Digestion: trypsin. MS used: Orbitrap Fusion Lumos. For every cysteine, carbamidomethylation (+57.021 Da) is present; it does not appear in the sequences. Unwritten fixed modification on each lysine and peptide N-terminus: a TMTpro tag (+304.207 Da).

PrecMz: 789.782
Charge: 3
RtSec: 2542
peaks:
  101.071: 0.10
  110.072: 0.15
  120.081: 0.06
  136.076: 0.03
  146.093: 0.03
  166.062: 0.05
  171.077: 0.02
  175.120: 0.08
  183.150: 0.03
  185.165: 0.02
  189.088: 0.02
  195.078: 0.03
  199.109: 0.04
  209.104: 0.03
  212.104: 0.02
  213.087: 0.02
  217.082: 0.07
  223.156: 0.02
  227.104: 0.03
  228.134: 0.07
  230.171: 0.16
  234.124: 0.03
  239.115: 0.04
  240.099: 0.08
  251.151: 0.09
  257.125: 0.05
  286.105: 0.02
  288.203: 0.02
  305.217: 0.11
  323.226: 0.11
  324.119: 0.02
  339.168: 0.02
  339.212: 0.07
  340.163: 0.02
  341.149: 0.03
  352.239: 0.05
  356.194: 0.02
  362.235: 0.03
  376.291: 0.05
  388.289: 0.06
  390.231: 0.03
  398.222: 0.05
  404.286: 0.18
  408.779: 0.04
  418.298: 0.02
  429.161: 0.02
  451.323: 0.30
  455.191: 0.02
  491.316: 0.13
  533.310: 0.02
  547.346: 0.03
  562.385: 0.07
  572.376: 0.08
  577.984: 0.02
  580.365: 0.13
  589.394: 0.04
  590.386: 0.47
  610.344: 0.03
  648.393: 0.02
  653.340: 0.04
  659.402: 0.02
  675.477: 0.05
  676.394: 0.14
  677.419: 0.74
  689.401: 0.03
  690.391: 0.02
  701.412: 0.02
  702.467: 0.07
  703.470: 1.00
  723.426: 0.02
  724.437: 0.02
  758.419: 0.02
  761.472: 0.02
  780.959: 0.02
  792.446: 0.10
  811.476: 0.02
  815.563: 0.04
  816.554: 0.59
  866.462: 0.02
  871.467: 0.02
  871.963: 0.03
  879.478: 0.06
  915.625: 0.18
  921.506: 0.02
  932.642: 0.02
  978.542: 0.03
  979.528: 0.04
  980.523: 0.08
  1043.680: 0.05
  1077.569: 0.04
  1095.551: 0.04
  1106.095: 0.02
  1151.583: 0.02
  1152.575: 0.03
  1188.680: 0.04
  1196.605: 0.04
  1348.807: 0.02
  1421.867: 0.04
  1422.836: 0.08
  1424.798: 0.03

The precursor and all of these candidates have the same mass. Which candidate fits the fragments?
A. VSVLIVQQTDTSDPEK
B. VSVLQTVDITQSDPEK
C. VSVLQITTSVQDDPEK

Chosen: A (VSVLIVQQTDTSDPEK). b and y ions matched: 16 for A, 10 for B and 9 for C.

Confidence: 99%
Annotation:
451.323	y1
580.365	y2
677.419	y3
339.212	y3 2+
792.446	y4
879.478	y5
980.523	y6
1095.551	y7
1196.605	y8
404.286	b1
491.316	b2
590.386	b3
703.470	b4
816.554	b5
915.625	b6
1043.680	b7
659.402	y3-H2O
572.376	b3-H2O
376.291	a1
562.385	a3
675.477	a4
171.077	TS-H2O internal
189.088	TS internal
199.109	PE-CO internal
213.087	DP internal
217.082	TD internal
227.104	PE internal
228.134	VQ internal
257.125	QQ internal
356.194	VQQ internal
429.161	SDPE internal
101.071	Q immonium
305.217	cleaved tag